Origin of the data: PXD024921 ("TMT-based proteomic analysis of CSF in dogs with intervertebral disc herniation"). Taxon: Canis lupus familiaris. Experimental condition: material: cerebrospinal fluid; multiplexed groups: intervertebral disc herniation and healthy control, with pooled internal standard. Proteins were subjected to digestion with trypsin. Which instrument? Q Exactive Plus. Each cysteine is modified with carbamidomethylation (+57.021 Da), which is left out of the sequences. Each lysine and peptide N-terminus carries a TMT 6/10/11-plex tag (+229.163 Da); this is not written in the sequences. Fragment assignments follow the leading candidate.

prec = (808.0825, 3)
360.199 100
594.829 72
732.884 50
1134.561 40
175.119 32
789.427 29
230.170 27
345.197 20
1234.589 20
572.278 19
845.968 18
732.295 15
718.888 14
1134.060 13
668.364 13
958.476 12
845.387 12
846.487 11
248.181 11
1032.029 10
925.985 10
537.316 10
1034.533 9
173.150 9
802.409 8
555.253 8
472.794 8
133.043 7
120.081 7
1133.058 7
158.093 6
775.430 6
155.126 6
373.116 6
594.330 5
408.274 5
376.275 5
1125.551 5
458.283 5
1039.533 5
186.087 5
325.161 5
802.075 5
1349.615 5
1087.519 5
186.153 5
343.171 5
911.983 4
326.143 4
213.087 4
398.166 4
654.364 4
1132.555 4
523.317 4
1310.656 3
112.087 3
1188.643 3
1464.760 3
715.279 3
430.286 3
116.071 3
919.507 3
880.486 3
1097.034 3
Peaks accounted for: 112.087 = Imm-R-NH3; 120.081 = Imm-F; 133.043 = Imm-C(cam); 158.093 = y1-NH3; 175.119 = y1; 186.087 = int GQ; 213.087 = int PD; 230.170 = whole tag; 343.171 = y3-NH3; 345.197 = b1; 360.199 = y3; 373.116 = int CPD; 398.166 = int PDGQ; 408.274 = b3++; 430.286 = a2; 458.283 = b2; 472.794 = b4++; 537.316 = b5++; 555.253 = y5-NH3; 572.278 = y5; 594.829 = b6++; 668.364 = b7++; 715.279 = y6-NH3; 732.884 = b8++; 789.427 = b9++; 802.075 = parent-H2O+++; 802.409 = parent-NH3+++; 845.387 = y7; 845.968 = b10++; 925.985 = b11++; 958.476 = y8; 1032.029 = b13++; 1039.533 = y15++; 1087.519 = y9; 1188.643 = b6; 1234.589 = y10; 1349.615 = y11; 1464.760 = b8
Potential peptides:
* DLKEEDFELLCPDGQR - firm, 99%
Modified residues: only the fixed ones | Elemental formula: C99[13C]8H170N24[15N]2O35S | Calculated monoisotopic mass: 2421.2252 Da | Precursor mass error: +0.2 ppm | Explained intensity: 74% | Backbone bonds with an ion: 13 of 15 | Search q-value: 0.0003 | Protein: Transferrin-like domain-containing protein (LOC477072, A0A8C0MP09) | Location: 630-645 | Organism: Canis lupus | Neutral mass: 2421.226 Da | Residues whose order the peaks leave open: P12-D13, G14-Q15